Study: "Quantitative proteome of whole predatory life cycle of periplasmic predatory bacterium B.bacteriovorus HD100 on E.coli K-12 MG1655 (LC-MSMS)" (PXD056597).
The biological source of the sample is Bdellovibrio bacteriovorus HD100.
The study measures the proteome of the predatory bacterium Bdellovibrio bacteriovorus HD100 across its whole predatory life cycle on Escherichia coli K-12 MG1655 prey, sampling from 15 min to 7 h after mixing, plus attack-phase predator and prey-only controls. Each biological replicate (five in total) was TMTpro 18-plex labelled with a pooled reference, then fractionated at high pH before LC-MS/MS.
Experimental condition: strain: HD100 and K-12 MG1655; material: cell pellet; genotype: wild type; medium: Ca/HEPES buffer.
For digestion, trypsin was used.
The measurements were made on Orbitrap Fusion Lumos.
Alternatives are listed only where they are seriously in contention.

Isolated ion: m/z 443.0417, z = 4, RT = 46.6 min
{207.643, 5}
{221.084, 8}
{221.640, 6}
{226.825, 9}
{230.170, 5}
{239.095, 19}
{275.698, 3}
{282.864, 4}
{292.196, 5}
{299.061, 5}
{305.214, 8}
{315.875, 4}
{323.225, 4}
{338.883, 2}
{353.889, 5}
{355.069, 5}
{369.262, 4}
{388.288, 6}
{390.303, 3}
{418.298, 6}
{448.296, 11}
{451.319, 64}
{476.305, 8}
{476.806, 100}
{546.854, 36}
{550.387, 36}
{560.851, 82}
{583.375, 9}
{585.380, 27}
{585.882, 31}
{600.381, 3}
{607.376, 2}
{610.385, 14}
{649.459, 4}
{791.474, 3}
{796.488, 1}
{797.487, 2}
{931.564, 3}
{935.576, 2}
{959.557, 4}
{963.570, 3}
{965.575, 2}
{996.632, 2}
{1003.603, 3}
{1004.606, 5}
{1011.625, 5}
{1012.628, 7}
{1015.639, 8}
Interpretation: (+304.21)-K(+304.21)SAGPAVVK(+304.21) - 99%
Modifications: a TMTpro tag on the N-terminus, a TMTpro tag on K1 and a TMTpro tag on K9
Bonds covered: 6 of 8
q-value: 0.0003
Protein match: Small ribosomal subunit protein uS2 (rpsB, Q6MGY6)
Protein positions: 272-280
Taxon: Bdellovibrio bacteriovorus
Assigned peaks: 275.698 [y2^2] | 305.214 [tag ion] | 369.262 [b1^2] | 448.296 [b3^2] | 451.319 [y1] | 476.806 [b4^2] | 550.387 [y2] | 560.851 [b6^2] | 610.385 [b7^2] | 649.459 [y3] | 935.576 [b4-17]